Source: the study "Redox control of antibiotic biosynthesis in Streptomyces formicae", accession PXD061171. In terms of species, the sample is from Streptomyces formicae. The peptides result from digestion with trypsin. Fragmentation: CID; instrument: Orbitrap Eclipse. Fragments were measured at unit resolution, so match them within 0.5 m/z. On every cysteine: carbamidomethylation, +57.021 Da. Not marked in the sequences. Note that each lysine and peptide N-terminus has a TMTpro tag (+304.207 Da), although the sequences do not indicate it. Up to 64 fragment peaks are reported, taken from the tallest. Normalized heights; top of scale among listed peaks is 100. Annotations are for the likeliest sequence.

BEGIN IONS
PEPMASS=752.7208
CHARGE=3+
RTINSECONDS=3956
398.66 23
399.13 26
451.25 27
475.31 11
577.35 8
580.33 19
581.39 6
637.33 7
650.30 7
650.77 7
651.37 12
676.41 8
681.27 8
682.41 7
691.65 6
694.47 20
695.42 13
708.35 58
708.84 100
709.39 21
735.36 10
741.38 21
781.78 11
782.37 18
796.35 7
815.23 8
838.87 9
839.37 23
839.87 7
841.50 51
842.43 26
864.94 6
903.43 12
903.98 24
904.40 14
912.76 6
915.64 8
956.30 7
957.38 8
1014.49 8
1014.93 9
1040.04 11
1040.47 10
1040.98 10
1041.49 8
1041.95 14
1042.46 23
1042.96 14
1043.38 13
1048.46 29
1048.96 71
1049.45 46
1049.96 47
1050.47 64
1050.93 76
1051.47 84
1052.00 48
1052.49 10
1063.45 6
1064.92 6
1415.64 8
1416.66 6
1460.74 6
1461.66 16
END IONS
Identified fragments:
451.25: y1
580.33: y2
694.47: y3
841.50: y4
956.30: y5
1460.74: y10
681.27: b3
796.35: b4
399.13: b4²⁺
577.35: b8²⁺
650.77: b9²⁺
1415.64: b10
708.84: b10²⁺
782.37: b11²⁺
839.37: b12²⁺
903.43: b13²⁺
676.41: y3-H2O
581.39: y2 M+1
842.43: y4 M+1
1416.66: b10 M+1
Likeliest peptide: YRGDSVNGFDFNEK
How sure: almost certain
Close rivals: none found
Modifications: only the fixed ones; Monoisotopic mass: 2255.1468 Da; Intensity explained: 30%; From protein: Phospho-2-dehydro-3-deoxyheptonate aldolase (KY5_2099c, A0A291Q6K7); Position in protein: 172-185; Protein's organism: Streptomyces formicae; Termini: one end was not made by the enzyme